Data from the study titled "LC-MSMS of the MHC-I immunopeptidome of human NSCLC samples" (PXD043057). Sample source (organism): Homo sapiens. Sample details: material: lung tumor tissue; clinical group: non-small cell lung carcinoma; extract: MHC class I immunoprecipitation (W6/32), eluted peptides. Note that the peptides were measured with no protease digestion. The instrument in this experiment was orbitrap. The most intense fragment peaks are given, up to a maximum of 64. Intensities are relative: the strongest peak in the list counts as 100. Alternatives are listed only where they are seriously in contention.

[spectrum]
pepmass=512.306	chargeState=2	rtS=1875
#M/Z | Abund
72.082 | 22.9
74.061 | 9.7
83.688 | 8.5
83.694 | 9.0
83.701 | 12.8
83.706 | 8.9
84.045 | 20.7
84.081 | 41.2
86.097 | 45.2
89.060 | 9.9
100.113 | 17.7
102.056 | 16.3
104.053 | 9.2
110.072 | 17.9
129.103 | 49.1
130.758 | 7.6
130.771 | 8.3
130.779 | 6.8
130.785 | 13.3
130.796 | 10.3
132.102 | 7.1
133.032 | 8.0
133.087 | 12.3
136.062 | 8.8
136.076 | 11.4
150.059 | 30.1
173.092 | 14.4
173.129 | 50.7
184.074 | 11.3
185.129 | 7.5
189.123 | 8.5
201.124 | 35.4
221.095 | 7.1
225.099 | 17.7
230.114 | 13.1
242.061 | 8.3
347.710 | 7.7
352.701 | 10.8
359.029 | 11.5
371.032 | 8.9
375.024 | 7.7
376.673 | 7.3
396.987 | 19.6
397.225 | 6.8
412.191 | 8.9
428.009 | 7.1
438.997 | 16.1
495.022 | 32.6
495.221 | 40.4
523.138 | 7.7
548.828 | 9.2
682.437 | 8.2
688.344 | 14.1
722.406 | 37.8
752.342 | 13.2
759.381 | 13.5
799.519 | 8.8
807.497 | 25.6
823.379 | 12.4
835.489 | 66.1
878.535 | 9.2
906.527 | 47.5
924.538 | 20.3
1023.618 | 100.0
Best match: SHNRKVIAV
ID confidence: 85%
Modifications: none; Chemical formula: C44H78N16O12; Explained intensity: 31%; Backbone bonds with an ion: 4 of 8; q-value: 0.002; Species: Homo sapiens; Observed mass: 1022.597 Da; Residues the ladder does not order: S1-H2, N3-V6
Annotated peaks:
V immonium	72.082
K-NH3 immonium	84.081
L/I immonium	86.097
H immonium	110.072
y2	189.123
b2	225.099
b6-H2O^2+	352.701
b6	722.406
y7	799.519
a7	807.497
b7	835.489
a8	878.535
b8	906.527